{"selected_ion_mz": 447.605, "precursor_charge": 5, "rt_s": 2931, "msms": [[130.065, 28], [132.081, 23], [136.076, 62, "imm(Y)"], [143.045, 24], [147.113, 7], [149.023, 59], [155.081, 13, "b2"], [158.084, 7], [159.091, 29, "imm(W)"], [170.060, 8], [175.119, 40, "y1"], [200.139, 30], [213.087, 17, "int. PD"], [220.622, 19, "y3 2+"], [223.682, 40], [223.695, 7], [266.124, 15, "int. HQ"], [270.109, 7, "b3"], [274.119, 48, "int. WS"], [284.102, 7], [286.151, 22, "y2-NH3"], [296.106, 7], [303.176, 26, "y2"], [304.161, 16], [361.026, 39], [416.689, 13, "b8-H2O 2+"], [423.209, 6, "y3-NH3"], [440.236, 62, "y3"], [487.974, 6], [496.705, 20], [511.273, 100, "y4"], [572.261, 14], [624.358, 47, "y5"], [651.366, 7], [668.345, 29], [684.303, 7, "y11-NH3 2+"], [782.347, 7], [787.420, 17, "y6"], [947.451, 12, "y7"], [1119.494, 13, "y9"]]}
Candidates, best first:
1) GPDWSGLHQHGDC[+57.0215]YLAHQR - 0.99
Mods: carbamidomethylation on C13; Calculated monoisotopic mass: 2232.9872 Da; Share of listed intensity explained: 60%; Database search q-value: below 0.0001; Organism: Cajanus cajan; Neutral mass: 2232.989 Da; Order not fixed by the main ion series: G1-P2, W4-H10, G11-D12

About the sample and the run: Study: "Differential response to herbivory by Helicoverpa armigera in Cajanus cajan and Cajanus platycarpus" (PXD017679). The origin of the sample is Cajanus cajan. Sample conditions: material: leaf. Proteins were cut into peptides with trypsin. Acquired on Q Exactive HF.